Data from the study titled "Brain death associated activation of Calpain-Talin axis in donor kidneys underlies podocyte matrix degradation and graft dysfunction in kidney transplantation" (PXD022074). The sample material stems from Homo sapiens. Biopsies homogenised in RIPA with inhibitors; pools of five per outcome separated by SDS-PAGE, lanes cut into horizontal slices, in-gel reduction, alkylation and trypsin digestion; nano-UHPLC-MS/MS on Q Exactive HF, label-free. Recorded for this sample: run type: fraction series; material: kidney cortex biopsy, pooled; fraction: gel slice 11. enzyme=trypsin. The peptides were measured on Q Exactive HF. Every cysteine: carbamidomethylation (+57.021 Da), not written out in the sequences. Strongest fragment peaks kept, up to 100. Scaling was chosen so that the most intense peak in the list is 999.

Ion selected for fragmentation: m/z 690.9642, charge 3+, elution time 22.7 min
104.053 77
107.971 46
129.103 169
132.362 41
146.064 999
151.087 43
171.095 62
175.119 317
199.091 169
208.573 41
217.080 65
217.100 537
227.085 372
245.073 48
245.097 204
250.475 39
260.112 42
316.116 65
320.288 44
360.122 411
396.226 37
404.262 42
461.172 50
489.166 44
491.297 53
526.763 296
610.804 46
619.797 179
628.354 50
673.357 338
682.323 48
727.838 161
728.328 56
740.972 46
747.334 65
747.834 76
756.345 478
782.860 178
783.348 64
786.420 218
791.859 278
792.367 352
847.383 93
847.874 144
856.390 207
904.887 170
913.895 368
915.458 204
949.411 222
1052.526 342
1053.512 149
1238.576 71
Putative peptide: (+42.01)-MADEAGSEADHEGTHSTKR
Estimated confidence: 85%
Calculated monoisotopic mass: 2069.8709 Da; Precursor mass error: -0.0 ppm; Share of listed intensity explained: 84%; Bonds covered: 14 of 18; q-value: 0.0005; From protein: Fibrinogen alpha chain (FGA, P02671); Protein positions: 603-621
Fragment matches:
104.053,imm(M)
146.064,a1
175.119,y1
217.080,SE internal
217.100,a2
227.085,b2-H2O
245.097,b2
316.116,ADE internal
360.122,b3
404.262,y3
461.172,a4
489.166,b4
491.297,y4
526.763,y9++
619.797,y11++
628.354,y5
727.838,y13++
747.334,y14-H2O++
747.834,y14-NH3++
756.345,y14++
782.860,y15-H2O++
783.348,y15-NH3++
786.420,y7
791.859,y15++
792.367,y15++ M+1
847.383,y16-H2O++
847.874,y16-NH3++
856.390,y16++
904.887,y17-H2O++
913.895,y17++
915.458,y8
949.411,y18++
1052.526,y9
1238.576,y11